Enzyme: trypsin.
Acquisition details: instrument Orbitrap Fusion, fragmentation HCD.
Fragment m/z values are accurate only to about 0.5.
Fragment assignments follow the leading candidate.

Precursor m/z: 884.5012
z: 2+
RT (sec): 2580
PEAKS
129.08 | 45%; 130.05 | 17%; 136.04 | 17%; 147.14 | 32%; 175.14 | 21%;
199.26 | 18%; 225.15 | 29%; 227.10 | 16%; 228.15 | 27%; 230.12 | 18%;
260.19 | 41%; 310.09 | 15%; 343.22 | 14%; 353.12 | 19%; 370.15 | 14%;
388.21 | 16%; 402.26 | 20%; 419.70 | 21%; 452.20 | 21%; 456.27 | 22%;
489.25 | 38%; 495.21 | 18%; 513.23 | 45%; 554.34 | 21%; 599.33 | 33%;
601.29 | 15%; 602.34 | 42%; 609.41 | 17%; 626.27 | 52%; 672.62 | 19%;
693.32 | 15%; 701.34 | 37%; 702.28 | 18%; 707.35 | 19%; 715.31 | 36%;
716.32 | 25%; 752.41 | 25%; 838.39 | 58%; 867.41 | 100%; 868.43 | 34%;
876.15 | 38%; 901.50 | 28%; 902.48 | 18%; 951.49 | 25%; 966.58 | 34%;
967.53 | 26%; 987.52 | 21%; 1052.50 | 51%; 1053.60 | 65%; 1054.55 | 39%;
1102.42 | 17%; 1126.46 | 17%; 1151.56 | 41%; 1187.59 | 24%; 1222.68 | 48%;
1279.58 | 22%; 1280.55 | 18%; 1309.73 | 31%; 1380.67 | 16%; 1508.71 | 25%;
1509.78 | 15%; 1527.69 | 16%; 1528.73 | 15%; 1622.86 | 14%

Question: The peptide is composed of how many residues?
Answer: 16 residues long.

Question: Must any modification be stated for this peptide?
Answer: No, none.

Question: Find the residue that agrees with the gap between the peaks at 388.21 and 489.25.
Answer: The residue matching the gap of 101.04 is threonine (T), residue mass 101.05.

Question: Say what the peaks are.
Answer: y1-H2O+ = 129.08, y1+ = 147.14, y2+ = 260.19, y3-H2O+ = 370.15, y3+ = 388.21, y4+ = 489.25, b5+ = 554.34, y5-NH3+ = 601.29, y6+ = 715.31, b7+ = 752.41, b8+ = 867.41, b8+ M+1 = 868.43, y8+ = 901.50, y8+ M+1 = 902.48, b9+ = 966.58, b9+ M+1 = 967.53, b10+ = 1053.60, b10+ M+1 = 1054.55, b12+ = 1279.58, b12+ M+1 = 1280.55, b13+ = 1380.67, b14+ = 1508.71, b14+ M+1 = 1509.78

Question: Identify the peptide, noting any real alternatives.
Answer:
#1 ANRVLVVDVSPETQLK	99%

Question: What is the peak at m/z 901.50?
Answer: Assignment for m/z 901.50: y8+, i.e. the last 8 residues (VSPETQLK), charge 1+.